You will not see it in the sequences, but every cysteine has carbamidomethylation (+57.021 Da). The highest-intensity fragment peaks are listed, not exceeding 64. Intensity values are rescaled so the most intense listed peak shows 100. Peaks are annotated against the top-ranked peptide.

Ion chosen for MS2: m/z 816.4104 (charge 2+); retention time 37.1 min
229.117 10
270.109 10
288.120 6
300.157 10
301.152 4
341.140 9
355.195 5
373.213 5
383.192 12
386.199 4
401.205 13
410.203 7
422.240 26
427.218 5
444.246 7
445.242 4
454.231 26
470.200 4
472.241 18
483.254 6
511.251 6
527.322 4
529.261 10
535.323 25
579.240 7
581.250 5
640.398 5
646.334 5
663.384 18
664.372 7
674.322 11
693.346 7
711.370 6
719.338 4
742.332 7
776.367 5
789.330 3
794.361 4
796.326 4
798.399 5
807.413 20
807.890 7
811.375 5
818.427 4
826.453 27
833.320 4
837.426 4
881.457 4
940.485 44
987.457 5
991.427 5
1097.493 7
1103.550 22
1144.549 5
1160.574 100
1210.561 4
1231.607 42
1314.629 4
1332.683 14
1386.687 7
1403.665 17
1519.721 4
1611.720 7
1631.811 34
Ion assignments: 422.240 [y3+], 535.323 [y4+], 663.384 [y5+], 826.453 [y6+], 940.485 [y7+], 1103.550 [y8+], 1160.574 [y9+], 1231.607 [y10+], 1332.683 [y11+], 229.117 [b2+], 300.157 [b3+], 401.205 [b4+], 472.241 [b5+], 529.261 [b6+], 1097.493 [b10+], 1210.561 [b11+], 1314.629 [y11-H2O+], 1386.687 [y12-NH3+], 693.346 [y12-H2O++], 383.192 [b4-H2O+], 454.231 [b5-H2O+], 511.251 [b6-H2O+], 674.322 [b7-H2O+], 789.330 [b8-NH3+], 444.246 [a5+], 807.413 [precursor-H2O++], 807.890 [precursor-NH3++], 1631.811 [precursor+], 270.109 [int(DAT-H2O)], 288.120 [int(DAT)], 301.152 [int(ATAG)]
Assignment: IDATAGYNYQLFQK (0.50); else LDATAGYNYQLFQK (0.50)
I/L variants: identical fragment masses.
Observed mass: 1630.806 Da

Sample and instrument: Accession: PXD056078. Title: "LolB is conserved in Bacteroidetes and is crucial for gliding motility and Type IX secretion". Sample source (organism): Flavobacterium johnsoniae. For digestion, trypsin was used. The measurements were made on timsTOF Pro.